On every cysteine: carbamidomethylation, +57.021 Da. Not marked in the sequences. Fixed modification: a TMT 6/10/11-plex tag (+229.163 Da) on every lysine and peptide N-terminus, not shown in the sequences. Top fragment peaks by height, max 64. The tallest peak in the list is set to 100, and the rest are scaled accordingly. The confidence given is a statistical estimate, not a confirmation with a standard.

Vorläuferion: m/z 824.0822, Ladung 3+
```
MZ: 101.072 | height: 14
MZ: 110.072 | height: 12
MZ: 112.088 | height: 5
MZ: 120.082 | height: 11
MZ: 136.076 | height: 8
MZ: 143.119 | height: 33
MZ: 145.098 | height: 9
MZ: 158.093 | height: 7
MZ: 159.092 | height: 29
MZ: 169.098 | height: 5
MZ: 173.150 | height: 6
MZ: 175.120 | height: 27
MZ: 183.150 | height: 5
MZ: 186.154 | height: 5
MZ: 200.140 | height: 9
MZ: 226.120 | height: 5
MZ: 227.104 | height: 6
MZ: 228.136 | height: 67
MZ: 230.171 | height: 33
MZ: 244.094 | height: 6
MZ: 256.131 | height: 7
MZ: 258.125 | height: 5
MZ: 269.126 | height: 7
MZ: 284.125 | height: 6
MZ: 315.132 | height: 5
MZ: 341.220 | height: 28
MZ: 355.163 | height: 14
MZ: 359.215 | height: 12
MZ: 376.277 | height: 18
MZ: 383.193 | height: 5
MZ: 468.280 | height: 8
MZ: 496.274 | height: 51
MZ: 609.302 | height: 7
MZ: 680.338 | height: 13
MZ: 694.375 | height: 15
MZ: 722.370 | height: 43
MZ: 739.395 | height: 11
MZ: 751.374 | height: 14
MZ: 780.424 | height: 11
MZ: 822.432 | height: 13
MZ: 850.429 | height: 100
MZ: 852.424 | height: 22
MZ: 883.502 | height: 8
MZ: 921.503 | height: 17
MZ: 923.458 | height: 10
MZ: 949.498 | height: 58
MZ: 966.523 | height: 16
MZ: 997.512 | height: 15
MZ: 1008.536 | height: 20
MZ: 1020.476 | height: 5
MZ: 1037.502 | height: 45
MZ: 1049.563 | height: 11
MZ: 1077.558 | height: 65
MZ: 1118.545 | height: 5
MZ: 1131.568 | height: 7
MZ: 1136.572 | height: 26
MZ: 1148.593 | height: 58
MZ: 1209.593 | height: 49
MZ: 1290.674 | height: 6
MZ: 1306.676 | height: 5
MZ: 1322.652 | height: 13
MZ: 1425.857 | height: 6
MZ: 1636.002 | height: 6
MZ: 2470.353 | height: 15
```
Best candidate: EHPEQVQAWVNATAAGTFER
Probability: 0.99
Mods: only the fixed ones | Formula: C106[13C]4H165N30[15N]O34 | Explained intensity: 72% | Protein: Alpha/beta fold hydrolase (mhpC, Q0K2B3) | Species: Cupriavidus necator | Order not shown by the fragments: P3-E4, G16-T17, F18-E19
Fragment assignments:
101.072 → immonium Q
110.072 → immonium H
112.088 → immonium R-NH3
120.082 → immonium F
158.093 → y1-NH3
159.092 → immonium W
175.120 → y1
200.140 → int(QV-CO)
226.120 → y3^2
227.104 → int(PE)
228.136 → int(QV)
230.171 → whole tag
258.125 → int(AW)
355.163 → int(PEQ)
359.215 → b1
468.280 → a2
496.274 → b2
609.302 → y5
680.338 → y6
694.375 → a4
722.370 → b4
751.374 → y7
822.432 → a5
850.429 → b5
852.424 → y8
921.503 → a6
923.458 → y9
949.498 → b6
1020.476 → y10-NH3
1037.502 → y10
1049.563 → a7
1077.558 → b7
1131.568 → b8-NH3
1136.572 → y11
1148.593 → b8
1322.652 → y12

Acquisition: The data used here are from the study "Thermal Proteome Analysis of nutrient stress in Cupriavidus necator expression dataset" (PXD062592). Sample species: Cupriavidus necator H16. The sample: strain: H16; material: cells. Enzyme used for proteolysis: trypsin. Instrument = Q Exactive. Fragment m/z values are singly charged equivalents where a charge could be assigned, and as recorded otherwise.